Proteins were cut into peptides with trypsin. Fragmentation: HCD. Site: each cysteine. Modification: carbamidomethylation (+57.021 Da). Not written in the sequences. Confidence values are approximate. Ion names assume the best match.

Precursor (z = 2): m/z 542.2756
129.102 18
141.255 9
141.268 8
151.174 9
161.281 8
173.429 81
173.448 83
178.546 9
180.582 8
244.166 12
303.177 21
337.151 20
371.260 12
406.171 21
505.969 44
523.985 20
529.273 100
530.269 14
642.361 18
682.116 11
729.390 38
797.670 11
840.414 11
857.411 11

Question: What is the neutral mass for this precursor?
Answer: That works out to 1082.537 Da: (m/z − 1.00728) × 2.

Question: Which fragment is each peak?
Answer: 303.177 is y2; 337.151 is b3-H2O; 529.273 is y4; 642.361 is y5; 729.390 is y6; 840.414 is y7-NH3

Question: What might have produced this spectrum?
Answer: EPQSLPEQR
Reliability: very strong

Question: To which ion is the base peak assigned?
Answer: m/z 529.273 is assigned as y4, that is, the last 4 residues (PEQR), charge 1+.

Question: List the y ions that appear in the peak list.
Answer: y2, y4, y5 and y6.

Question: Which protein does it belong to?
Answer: Pleckstrin homology domain containing, family G (with RhoGef domain) member 4 (Plekhg4, A0A1L1SU27), residues 106 to 114.